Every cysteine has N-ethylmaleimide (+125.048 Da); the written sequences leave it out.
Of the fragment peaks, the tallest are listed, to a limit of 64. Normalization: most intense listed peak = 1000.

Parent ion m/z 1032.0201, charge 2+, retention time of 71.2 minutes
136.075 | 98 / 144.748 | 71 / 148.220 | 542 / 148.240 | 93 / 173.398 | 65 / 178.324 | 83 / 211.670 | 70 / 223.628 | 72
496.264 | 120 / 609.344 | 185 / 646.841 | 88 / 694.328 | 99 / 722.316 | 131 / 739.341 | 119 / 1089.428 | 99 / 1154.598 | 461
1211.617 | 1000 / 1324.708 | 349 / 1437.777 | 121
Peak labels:
ion	m/z
y4	496.264
y5	609.344
y10	1154.598
y11	1211.617
y12	1324.708
y13	1437.777
b6	739.341
b6-NH3	722.316
Y immonium	136.075
Proposed peptide: YGYQNLIGPGLYDIHSPR - high, 90%
Modified residues: none | Monoisotopic mass: 2062.0272 Da | From protein: 5-methyltetrahydropteroyltriglutamate--homocysteine S-methyltransferase (AAT19DRAFT_9825, A0A2T0A131) | Location: 691-708 | Protein's organism: Rhodotorula toruloides

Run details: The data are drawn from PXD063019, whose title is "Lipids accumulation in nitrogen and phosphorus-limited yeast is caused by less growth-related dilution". Organisms in this study: Yarrowia lipolytica and Rhodotorula toruloides. Peptides were generated by digestion with trypsin. The spectra were recorded with HCD fragmentation.